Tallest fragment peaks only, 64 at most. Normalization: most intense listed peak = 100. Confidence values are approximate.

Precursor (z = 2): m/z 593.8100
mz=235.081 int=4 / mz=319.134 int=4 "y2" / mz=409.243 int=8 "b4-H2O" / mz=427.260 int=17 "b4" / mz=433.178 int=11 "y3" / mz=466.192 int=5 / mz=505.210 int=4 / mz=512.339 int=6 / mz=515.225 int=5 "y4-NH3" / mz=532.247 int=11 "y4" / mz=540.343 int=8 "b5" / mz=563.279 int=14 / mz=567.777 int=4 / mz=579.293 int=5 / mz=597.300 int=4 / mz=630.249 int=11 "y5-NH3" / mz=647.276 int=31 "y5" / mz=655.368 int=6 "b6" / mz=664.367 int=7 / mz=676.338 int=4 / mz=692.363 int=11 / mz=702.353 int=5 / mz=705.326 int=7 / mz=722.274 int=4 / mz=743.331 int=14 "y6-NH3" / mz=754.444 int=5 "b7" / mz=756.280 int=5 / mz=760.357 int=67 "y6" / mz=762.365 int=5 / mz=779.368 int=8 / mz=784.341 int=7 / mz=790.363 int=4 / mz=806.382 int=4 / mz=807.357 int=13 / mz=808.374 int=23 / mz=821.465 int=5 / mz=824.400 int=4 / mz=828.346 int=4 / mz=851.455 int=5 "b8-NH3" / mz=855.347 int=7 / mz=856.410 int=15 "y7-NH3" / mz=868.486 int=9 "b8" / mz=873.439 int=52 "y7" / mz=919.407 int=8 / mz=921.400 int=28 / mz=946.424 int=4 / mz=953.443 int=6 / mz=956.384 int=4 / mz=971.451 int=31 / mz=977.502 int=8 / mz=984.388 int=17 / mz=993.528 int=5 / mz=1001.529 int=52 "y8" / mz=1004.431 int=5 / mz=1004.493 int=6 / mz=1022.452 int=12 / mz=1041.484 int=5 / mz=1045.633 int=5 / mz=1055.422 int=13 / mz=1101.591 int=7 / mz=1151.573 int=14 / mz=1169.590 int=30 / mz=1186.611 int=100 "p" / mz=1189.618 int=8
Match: GQKLIDVNHY
Est. probability: 0.99
Alternative assignments: n/a
Molecular formula: C53H83N15O16; Share of listed intensity explained: 53%; Cleavages seen: 7 of 9; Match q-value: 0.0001; Taxon: Homo sapiens; Residues whose order the peaks leave open: G1-Q2, H9-Y10
Probably co-isolated: SEYDRGVNTF, 2+, precursor 594.26. Ions: b7 807.357, b8 921.400, y8 971.451, b9 1022.452

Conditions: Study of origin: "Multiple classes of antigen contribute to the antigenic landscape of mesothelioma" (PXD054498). The biological material was derived from Homo sapiens. Sample details: material: pleural effusion cells; clinical group: epithelioid malignant pleural mesothelioma; extract: HLA class I peptides (W6/32 immunoprecipitation). Take into account that no protease digestion was applied to these peptides. For these measurements the instrument was Bruker Daltonics timsTOF series.